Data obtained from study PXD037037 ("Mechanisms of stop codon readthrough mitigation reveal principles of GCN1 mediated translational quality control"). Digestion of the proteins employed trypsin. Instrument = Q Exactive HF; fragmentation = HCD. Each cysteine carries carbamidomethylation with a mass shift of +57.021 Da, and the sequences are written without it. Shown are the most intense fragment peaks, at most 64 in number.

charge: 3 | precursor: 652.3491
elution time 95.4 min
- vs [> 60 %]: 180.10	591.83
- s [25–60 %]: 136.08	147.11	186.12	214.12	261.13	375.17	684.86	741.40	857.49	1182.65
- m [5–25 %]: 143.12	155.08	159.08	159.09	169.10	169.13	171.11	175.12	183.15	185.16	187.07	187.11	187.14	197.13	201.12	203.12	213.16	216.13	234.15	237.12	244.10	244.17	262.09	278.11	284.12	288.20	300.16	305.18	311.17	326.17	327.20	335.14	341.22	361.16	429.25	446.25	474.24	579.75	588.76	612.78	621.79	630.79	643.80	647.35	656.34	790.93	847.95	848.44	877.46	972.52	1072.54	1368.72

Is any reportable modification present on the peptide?
Yes; oxidation on M2.

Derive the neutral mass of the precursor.
It is 1954.025 Da, since (m/z − 1.00728) × 3 gives that value.

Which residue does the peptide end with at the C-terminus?
K, lysine.

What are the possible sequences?
  IM(+15.99)NVIGEPIDERGPIASK: 99%

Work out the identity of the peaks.
* 143.12 = internal IG-CO
* 147.11 = y1
* 155.08 = internal GP
* 159.08 = internal AS
* 171.11 = internal IG
* 185.16 = internal VI-CO
* 186.12 = internal NV-CO
* 187.07 = internal GE
* 197.13 = b2-CH4SO
* 201.12 = y4-NH3(2+)
* 213.16 = internal VI
* 214.12 = internal NV
* 216.13 = y2-H2O
* 234.15 = y2
* 261.13 = b2
* 262.09 = internal M(+15.99)N
* 284.12 = internal GEP
* 300.16 = internal IGE
* 305.18 = y3
* 311.17 = b3-CH4SO
* 326.17 = internal PID
* 327.20 = internal NVI
* 361.16 = internal M(+15.99)NV
* 375.17 = b3
* 429.25 = y8(2+)
* 446.25 = a4
* 474.24 = b4
* 591.83 = y11(2+)
* 647.35 = y12-H2O(2+)
* 656.34 = y12(2+)
* 684.86 = y13(2+)
* 741.40 = y14(2+)
* 790.93 = y15(2+)
* 847.95 = y16(2+)
* 857.49 = y8
* 972.52 = y9
* 1182.65 = y11
* 1368.72 = y13

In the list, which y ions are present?
y1, y2, y3, y8, y9, y11, y12, y13, y14, y15 and y16.

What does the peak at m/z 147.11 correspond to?
m/z 147.11 is labelled y1, which refers to the last residue (K), charge 1+.